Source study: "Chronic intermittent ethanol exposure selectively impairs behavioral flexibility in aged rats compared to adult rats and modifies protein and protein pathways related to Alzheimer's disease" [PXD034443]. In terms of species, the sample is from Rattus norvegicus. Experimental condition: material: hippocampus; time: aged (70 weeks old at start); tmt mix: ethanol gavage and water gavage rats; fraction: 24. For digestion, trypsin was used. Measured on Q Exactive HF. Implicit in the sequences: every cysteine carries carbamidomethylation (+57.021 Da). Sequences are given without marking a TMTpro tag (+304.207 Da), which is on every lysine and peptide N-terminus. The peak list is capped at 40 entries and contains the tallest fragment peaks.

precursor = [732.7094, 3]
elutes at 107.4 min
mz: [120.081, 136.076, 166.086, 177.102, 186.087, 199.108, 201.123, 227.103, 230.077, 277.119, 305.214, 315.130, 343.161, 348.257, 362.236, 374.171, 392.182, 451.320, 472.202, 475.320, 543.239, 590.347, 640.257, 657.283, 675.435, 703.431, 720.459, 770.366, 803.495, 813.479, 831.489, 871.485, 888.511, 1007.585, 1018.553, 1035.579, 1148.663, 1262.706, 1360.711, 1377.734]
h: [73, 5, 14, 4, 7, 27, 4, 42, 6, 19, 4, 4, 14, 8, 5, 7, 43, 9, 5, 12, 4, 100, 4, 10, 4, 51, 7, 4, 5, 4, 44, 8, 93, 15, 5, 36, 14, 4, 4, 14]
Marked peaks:
- b3, 590.347
- b6, 888.511
- F immonium, 120.081
- b4, 703.431
- b5, 831.489
- y3, 392.182
- int. PE, 227.103
- b7, 1035.579
- int. PE-CO, 199.108
- y2-H2O, 277.119
- a7, 1007.585
- b10, 1377.734
- y1, 166.086
- int. LND, 343.161
- b8, 1148.663
- b2, 475.320
- b6-NH3, 871.485
- y3-H2O, 374.171
- int. QG, 186.087
- int. ND, 230.077
- b7-NH3, 1018.553
- b1, 362.236
- a5, 803.495
- int. NDLE, 472.202
- int. ENA, 315.130
- b9, 1262.706
- whole tag, 305.214
- b10-NH3, 1360.711
- a4, 675.435
- b5-H2O, 813.479
Possible identities: {"GLDLQGFLNDLENAPEF": 0.99}
Monoisotopic mass: 2195.1071 Da; Mass error: -0.3 ppm; Explained intensity: 92%; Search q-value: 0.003; Protein match: Aspartate aminotransferase, cytoplasmic (Got1, P13221); Protein positions: 168-184